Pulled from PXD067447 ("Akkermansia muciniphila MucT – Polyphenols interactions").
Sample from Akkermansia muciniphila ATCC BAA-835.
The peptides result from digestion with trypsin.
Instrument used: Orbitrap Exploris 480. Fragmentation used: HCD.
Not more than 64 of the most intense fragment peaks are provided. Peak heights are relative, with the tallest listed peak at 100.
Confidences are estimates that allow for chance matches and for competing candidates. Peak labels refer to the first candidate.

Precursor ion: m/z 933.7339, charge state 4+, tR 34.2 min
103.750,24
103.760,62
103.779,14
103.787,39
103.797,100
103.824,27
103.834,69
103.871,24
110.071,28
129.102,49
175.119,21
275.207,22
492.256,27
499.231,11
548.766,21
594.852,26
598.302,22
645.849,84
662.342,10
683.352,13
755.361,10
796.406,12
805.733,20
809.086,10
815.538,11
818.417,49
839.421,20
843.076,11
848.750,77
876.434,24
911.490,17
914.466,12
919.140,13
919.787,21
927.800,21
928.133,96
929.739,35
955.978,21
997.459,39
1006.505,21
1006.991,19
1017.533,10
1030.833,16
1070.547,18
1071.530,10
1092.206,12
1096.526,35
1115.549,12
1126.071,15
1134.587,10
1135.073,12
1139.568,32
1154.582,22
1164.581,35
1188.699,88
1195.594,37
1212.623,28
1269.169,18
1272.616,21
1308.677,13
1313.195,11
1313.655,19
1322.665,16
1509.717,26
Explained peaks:
275.207	y2 +KK
815.538	y8
1188.699	y11 +PFE
594.852	y11^2+
955.978	y17^2+
1006.505	y18^2+ +T
1070.547	y19^2+ +K
1134.587	y20^2+ +Q
1212.623	y22^2+ +GV
1269.169	y23^2+ +L
662.342	b5
997.459	b8 +YGD
499.231	b8^2+
1096.526	b9 +V
548.766	b9^2+
1195.594	b10 +V
598.302	b10^2+
1308.677	b11 +L
683.352	b12^2+ +G
911.490	b16^2+
1017.533	b18^2+ +PD
1139.568	b20^2+ +ED
805.733	b21^3+ +H
1272.616	b22^2+ +E
848.750	b22^3+
1509.717	b26^2+
1115.549	b30^3+
129.102	y1-18
1126.071	y20-17^2+
110.071	immonium H
Best hit: RFVQMYGDVVLGVQKTPDEDHEPFETAIAAIKK, very strong, 99%
Error: +1.0 ppm | Protein: Pyruvate, phosphate dikinase (Amuc_1974, B2UNS1) | Protein's organism: Akkermansia muciniphila | Neutral mass: 3730.906 Da